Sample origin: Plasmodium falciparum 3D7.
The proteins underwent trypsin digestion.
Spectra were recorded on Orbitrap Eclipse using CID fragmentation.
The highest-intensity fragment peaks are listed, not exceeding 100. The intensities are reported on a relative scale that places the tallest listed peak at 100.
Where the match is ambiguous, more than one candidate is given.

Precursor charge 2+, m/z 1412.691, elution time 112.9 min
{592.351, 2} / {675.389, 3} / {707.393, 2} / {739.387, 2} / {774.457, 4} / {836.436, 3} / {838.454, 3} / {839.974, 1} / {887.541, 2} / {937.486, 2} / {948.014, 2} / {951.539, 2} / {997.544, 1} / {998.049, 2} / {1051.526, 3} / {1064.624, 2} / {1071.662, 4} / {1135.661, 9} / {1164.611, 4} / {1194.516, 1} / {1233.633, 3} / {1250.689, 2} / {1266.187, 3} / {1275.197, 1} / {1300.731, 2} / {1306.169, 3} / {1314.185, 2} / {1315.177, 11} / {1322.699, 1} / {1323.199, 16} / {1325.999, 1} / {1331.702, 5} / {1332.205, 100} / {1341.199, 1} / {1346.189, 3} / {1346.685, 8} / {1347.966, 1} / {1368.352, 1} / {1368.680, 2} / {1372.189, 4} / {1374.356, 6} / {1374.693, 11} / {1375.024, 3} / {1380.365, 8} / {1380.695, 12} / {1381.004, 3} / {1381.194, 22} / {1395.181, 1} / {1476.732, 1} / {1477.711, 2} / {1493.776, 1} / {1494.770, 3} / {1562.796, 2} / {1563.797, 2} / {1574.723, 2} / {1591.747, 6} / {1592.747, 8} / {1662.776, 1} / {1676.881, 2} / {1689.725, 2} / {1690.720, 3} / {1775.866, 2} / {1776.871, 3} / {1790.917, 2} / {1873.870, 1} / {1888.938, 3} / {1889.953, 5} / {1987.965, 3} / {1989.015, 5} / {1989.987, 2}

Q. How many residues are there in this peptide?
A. Its length is 20 residues.

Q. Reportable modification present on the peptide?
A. Yes, it bears a TMT 6/10/11-plex tag on the N-terminus, phosphorylation on S9, oxidation on M17 and a TMT 6/10/11-plex tag on K20.

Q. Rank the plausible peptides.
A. (+229.16)-ISYNETNLS(+79.97)ENDALIVM(+15.99)SEK(+229.16)
Confidence in the match: very high, 99%

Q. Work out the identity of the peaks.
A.
592.35 y3
739.39 y4
838.45 y5
951.54 y6
1064.62 y7
1135.66 y8
1250.69 y9
1493.78 y11
707.39 b4
836.44 b5
937.49 b6
1051.53 b7
1164.61 b8
1689.73 b12
675.39 y4-CH4SO
774.46 y5-CH4SO
887.54 y6-CH4SO
1071.66 y8-CH4SO
1300.73 y10-CH4SO
1562.80 y12-H3PO4
1233.63 b9-H3PO4
1476.73 b11-H3PO4
1591.75 b12-H3PO4
1662.78 b13-H3PO4
1775.87 b14-H3PO4
1888.94 b15-H3PO4
1380.70 precursor-CH4SO^2+
1381.19 precursor-CH4SO^2+ M+1
1494.77 y11 M+1
1563.80 y12-H3PO4 M+1
1592.75 b12-H3PO4 M+1
1690.72 b12 M+1
1776.87 b14-H3PO4 M+1
1889.95 b15-H3PO4 M+1

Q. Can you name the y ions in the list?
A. y3, y4, y5, y6, y7, y8, y9 and y11.

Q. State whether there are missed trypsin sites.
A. Missed cleavages: none.

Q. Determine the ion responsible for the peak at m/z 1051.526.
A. Ion b7 is the peak at m/z 1051.526: the first 7 residues (ISYNETN), charge 1+.

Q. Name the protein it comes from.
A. Uncharacterized protein (PF3D7_1451200, Q8IKW4), residues 343 to 362.